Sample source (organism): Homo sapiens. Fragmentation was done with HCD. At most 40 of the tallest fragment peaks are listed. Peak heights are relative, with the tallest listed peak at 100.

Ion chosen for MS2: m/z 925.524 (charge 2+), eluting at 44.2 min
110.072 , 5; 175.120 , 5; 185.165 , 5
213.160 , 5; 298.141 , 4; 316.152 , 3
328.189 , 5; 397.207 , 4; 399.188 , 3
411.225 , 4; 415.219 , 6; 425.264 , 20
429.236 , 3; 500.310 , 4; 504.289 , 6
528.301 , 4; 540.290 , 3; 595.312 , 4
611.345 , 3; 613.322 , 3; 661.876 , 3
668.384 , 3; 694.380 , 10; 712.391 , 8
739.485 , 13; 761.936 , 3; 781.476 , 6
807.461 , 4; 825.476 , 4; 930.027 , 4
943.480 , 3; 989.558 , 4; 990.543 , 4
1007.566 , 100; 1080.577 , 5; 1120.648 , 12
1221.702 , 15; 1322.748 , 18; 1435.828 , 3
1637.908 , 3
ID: VLDSLTTIPELKDHLR, probability 0.99
Modified residues: none
Monoisotopic mass: 1849.0309 Da
Intensity explained: 84%
Bond coverage: 12 of 15
Protein match: Fermitin family homolog 3 (FERMT3, Q86UX7)
Species: Homo sapiens
Observed mass: 1849.033 Da
Residues the ladder does not order: V1-L2, P9-E10, H14-L15
What each peak is: 175.120 y1, 425.264 y3, 540.290 y4, 668.384 y5, 781.476 y6, 1007.566 y8, 504.289 y8^2, 1120.648 y9, 1221.702 y10, 611.345 y10^2, 1322.748 y11, 661.876 y11^2, 1435.828 y12, 761.936 y13^2, 1637.908 y14, 213.160 b2, 328.189 b3, 415.219 b4, 528.301 b5, 989.558 y8-H2O, 990.543 y8-NH3, 397.207 b4-H2O, 712.391 b7-H2O, 825.476 b8-H2O, 185.165 a2, 500.310 a5, 298.141 int(LDS-H2O), 316.152 int(LDS), 429.236 int(LDSL), 110.072 immonium H